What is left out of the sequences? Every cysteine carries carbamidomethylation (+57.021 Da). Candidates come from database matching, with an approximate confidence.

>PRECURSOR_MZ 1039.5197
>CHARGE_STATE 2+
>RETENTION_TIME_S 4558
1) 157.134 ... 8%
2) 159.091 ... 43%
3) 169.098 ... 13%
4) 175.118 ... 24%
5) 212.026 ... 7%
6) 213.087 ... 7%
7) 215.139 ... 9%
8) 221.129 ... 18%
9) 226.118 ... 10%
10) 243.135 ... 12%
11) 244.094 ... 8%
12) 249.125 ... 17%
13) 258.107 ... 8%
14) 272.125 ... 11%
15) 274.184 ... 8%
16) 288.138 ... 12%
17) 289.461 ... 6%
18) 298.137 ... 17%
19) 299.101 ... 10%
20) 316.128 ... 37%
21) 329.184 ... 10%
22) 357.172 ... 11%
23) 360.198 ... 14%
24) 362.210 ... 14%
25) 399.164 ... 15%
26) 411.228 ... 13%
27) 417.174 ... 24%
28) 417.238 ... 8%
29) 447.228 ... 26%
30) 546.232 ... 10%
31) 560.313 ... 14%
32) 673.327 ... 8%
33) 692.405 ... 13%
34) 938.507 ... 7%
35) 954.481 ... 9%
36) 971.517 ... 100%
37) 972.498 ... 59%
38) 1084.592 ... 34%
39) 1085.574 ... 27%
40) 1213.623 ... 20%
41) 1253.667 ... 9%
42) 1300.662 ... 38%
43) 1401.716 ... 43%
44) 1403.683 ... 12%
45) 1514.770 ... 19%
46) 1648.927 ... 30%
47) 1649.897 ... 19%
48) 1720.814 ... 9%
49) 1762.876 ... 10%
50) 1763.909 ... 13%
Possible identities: {"WETFLTSELPQWLSANR": 0.99}
Mods: none; Theoretical neutral mass: 2077.0269 Da; Matched intensity: 59%; Cleavages seen: 12 of 16; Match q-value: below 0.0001; Protein's organism: Mycobacterium tuberculosis; Neutral mass: 2077.025 Da; Residues the ladder does not order: W1-E2, P10-W12, A15-N16
Ion assignments: 175.118 = y1+, 360.198 = y3+, 447.228 = y4+, 560.313 = y5+, 971.517 = y8+, 1084.592 = y9+, 1213.623 = y10+, 1300.662 = y11+, 1401.716 = y12+, 1514.770 = y13+, 316.128 = b2+, 417.174 = b3+, 954.481 = y8-NH3+, 399.164 = b3-H2O+, 546.232 = b4-H2O+, 288.138 = a2+, 215.139 = internal-LT, 221.129 = internal-TF-CO, 226.118 = internal-PQ, 243.135 = internal-EL, 249.125 = internal-TF, 159.091 = imm W

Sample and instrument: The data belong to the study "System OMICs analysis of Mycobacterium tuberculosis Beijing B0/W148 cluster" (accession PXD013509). Sampled organism(s): Mycobacterium tuberculosis. Recorded for this sample: material: cells; medium: Middlebrook 7H9 with OADC; extract: whole-cell lysate, in-gel trypsin digest. For digestion, trypsin was used. Data were collected on Q Exactive.